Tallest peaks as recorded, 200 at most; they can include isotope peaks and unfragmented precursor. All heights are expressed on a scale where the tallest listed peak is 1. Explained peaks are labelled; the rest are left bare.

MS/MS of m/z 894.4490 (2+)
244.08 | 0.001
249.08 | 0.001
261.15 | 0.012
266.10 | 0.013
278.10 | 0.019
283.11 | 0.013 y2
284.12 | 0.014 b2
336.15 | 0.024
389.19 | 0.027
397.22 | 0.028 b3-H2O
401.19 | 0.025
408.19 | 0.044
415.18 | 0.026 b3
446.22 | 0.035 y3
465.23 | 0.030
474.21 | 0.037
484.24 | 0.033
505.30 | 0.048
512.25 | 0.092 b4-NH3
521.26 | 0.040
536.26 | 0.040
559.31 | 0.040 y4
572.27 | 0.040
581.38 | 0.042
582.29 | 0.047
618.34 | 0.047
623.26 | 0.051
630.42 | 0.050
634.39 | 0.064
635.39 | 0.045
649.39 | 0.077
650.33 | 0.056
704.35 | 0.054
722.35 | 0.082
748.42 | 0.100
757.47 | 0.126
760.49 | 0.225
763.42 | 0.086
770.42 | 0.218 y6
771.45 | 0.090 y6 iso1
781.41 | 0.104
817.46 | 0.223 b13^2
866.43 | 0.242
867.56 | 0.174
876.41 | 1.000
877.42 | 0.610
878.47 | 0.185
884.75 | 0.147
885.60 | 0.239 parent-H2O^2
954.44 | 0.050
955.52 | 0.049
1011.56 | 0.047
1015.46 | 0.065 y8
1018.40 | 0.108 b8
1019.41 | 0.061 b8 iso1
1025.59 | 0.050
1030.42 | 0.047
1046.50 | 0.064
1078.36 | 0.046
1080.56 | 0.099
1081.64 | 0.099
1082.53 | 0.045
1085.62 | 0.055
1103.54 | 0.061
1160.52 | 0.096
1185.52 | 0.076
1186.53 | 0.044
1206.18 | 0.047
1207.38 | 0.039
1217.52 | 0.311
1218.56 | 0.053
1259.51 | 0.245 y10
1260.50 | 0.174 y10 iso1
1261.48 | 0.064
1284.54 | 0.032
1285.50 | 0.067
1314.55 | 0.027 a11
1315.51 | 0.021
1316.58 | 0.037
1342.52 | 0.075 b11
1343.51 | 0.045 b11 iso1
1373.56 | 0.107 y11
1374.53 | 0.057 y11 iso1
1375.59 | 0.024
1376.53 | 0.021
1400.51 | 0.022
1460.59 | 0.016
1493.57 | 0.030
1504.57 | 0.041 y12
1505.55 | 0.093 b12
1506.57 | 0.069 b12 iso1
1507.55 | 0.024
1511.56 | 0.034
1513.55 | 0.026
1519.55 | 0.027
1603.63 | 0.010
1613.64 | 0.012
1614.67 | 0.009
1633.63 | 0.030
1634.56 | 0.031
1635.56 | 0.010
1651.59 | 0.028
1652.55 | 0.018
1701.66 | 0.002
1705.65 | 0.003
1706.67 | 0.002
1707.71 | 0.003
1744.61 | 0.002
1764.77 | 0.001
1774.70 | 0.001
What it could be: {"K[Label:13C(6)15N(2)]FMNPFNMPNLYQK[Label:13C(6)15N(2)]": "very likely"}
Theoretical neutral mass: 1786.8870 Da
Error: -2.0 ppm
Share of listed intensity explained: 27%
Bonds covered: 9 of 13
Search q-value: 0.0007
Species: Homo sapiens
Precursor neutral mass: 1786.883 Da

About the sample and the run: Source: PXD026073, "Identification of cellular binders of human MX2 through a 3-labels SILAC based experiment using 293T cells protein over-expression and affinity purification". Sample species: Homo sapiens. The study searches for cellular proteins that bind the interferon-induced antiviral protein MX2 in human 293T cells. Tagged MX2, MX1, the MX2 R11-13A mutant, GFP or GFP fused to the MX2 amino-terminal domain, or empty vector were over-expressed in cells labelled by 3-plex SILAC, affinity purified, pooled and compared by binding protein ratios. Recorded for this sample: strain: 293T; material: cell lysate; extract: streptavidin affinity purification. Protease for the digest: trypsin. Instrument = LTQ Orbitrap Velos. Fragment tolerance: 0.5 m/z.